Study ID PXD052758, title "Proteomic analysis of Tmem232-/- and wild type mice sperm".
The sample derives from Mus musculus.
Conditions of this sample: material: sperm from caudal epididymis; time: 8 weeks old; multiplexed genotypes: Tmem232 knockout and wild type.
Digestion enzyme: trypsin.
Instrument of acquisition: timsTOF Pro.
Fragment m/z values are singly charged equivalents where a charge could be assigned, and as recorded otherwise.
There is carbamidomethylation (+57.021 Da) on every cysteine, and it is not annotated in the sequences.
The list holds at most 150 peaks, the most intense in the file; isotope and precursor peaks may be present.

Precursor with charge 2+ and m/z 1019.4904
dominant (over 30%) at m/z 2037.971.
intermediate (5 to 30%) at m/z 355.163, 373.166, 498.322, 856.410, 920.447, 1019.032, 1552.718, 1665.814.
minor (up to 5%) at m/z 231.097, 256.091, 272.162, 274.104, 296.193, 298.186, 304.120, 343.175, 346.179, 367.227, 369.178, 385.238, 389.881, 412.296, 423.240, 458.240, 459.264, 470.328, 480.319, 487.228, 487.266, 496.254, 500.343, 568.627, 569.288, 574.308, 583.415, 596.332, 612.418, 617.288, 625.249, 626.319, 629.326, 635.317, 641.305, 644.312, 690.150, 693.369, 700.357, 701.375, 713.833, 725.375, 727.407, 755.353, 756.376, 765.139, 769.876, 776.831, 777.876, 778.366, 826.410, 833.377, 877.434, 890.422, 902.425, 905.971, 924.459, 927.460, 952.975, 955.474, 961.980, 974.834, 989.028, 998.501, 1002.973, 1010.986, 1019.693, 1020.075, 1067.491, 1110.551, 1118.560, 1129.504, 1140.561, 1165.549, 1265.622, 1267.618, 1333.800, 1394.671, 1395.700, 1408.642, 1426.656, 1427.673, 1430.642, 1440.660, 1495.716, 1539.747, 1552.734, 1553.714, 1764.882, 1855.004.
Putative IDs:
  DASVIGTEFYVMEHVQGR | 99%
Modified residues: none
Chemical formula: C89H136N24O29S
Bonds covered: 13 of 17
Protein match: Acyl-CoA dehydrogenase family member 11 (Acad11, Q80XL6)
Protein positions: 108-125
Organism: Mus musculus
Precursor neutral mass: 2036.966 Da
Order taken from the database: A2-S3, V15-R18
Assignments: b3-H2O = 256.091, int IGT = 272.162, b3 = 274.104, y3-NH3 = 343.175, b4-H2O = 355.163, b4 = 373.166, y4 = 459.264, y5 = 596.332, b7-H2O = 626.319, y6 = 725.375, b8-H2O = 755.353, y7 = 856.410, b9-H2O = 902.425, b9 = 920.447, y17-H2O^2+ = 952.975, y8 = 955.474, y17^2+ = 961.980, prec-NH3^2+ = 1010.986, y9 = 1118.560, y10 = 1265.622, y11 = 1394.671, y12 = 1495.716, y13 = 1552.718, y13 isotope = 1553.714, y14 = 1665.814, y15 = 1764.882, prec = 2037.971